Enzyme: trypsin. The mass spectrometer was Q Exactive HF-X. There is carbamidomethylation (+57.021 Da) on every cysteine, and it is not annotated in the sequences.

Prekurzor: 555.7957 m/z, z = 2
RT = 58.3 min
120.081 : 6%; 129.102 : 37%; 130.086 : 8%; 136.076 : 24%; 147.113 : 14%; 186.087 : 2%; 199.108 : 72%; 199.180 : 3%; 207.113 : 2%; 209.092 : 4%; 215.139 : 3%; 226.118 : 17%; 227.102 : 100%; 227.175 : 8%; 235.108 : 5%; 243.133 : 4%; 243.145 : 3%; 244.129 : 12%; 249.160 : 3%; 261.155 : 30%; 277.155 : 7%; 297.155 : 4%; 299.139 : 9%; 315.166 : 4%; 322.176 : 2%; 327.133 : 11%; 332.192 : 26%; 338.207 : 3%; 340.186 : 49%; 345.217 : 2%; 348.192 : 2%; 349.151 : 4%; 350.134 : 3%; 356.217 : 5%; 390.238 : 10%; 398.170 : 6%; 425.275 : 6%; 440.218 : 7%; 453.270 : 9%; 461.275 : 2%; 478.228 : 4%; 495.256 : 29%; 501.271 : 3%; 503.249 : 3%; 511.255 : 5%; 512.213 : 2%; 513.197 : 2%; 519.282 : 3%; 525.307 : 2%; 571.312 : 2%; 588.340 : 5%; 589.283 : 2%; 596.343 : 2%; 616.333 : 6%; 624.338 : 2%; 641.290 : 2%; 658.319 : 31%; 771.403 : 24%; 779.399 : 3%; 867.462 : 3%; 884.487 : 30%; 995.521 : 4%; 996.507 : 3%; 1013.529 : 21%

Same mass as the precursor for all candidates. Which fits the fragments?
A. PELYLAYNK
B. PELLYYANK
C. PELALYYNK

Candidate B. Matched b and y ions: 10 for A, 13 for B and 7 for C.

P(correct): 99%
Annotated peaks:
ion	m/z
b2	227.102
a2	199.108
b3	340.186
y1-H2O	129.102
y5	658.319
y7	884.487
y2	261.155
y4	495.256
y3	332.192
immonium Y	136.076
y6	771.403
y8	1013.529
y1	147.113
y2-NH3	244.129
internal-YY	327.133
internal-LLY	390.238
b4	453.270
internal-YY-CO	299.139
y1-NH3	130.086
internal-LL	227.175
internal-LY	277.155
internal-LYY	440.218
internal-YYA	398.170
a4	425.275
b5	616.333
internal-ELL	356.217
internal-YA	235.108
a5	588.340
internal-LYYA	511.255
y3-NH3	315.166
internal-EL	243.133
internal-YAN	349.151
y4-NH3	478.228
b2-H2O	209.092
y8-H2O	995.521
internal-LY-CO	249.160
internal-LL-CO	199.180
internal-ELL-H2O	338.207
internal-EL-CO	215.139
y2-H2O	243.145
y7-NH3	867.462
b6	779.399
y8-NH3	996.507
internal-ELLY	519.282
y5-NH3	641.290
internal-YA-CO	207.113
internal-YYAN	512.213
internal-AN	186.087
b3-H2O	322.176